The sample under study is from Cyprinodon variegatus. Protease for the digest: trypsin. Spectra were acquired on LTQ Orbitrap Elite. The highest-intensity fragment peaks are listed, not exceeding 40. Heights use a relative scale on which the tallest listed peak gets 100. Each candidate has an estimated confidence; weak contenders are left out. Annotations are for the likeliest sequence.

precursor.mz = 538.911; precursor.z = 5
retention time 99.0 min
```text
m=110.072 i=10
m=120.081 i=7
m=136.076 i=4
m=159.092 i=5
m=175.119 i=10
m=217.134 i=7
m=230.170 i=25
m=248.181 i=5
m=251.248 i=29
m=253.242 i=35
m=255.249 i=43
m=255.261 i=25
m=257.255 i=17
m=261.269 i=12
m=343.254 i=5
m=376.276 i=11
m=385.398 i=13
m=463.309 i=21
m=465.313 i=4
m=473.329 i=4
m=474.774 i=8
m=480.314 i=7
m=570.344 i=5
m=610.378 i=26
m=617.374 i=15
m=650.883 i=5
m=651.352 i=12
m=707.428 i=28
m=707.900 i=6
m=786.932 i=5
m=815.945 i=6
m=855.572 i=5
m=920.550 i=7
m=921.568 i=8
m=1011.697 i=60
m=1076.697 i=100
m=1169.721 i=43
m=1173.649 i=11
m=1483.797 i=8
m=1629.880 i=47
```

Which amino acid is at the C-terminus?
It is lysine (K).

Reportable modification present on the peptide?
Yes. Modification entry: a TMT 6/10/11-plex tag on the N-terminus and a TMT 6/10/11-plex tag on K21.

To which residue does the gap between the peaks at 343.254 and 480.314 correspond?
The interval measures 137.060 and matches histidine (H), residue mass 137.059.

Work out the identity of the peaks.
376.28 (y1); 463.31 (y2); 610.38 (y3); 707.43 (y4); 343.25 (b1); 480.31 (b2); 617.37 (b3); 474.77 (b6^2); 1173.65 (b8); 651.35 (b9^2); 707.90 (b10^2); 786.93 (b12^2); 1629.88 (b13); 1483.80 (b11-18); 110.07 (imm H); 120.08 (imm F); 230.17 (tag ion)

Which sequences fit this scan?
* (+229.16)-LHHPPHPQQLSAGIIGAPFSK(+229.16) 99%

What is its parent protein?
Arginase (A0A3Q2DDG9), residues 30 to 50.